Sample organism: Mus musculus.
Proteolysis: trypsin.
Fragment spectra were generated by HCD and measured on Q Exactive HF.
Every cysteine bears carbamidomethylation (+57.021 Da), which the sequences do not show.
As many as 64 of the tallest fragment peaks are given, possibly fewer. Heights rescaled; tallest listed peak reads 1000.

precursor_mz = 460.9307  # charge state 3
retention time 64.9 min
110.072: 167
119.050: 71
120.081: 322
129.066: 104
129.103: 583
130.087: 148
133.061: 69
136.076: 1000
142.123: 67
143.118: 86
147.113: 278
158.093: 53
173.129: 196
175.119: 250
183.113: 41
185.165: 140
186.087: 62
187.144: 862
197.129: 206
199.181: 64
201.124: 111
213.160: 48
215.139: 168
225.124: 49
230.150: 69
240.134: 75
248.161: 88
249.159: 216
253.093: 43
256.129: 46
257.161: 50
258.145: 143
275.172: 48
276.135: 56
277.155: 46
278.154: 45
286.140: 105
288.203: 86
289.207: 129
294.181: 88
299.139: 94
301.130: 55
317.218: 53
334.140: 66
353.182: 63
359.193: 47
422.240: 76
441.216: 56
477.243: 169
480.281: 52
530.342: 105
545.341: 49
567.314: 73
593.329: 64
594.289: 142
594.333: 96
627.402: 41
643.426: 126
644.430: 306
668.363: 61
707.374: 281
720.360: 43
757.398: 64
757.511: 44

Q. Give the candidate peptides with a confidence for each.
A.
1. TKEIQITSSVFK (confident, 99%)

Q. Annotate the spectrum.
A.
129.10  y1-H2O
120.08  Imm-F
147.11  y1
197.13  y3^2+
130.09  y1-NH3
294.18  y2
567.31  y5
230.15  b2
668.36  y6
480.28  y4
359.19  b3
277.16  y2-NH3

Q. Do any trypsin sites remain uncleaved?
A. Number missed: 1, directly after K2.

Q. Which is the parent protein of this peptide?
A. Cilia- and flagella-associated protein 300 (Cfap300, Q8CC70), residues 210 to 221.

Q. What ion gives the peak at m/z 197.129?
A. m/z 197.129 is identified as y3^2+, representing the last 3 residues (VFK), charge 2+.

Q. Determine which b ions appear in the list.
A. b2 and b3.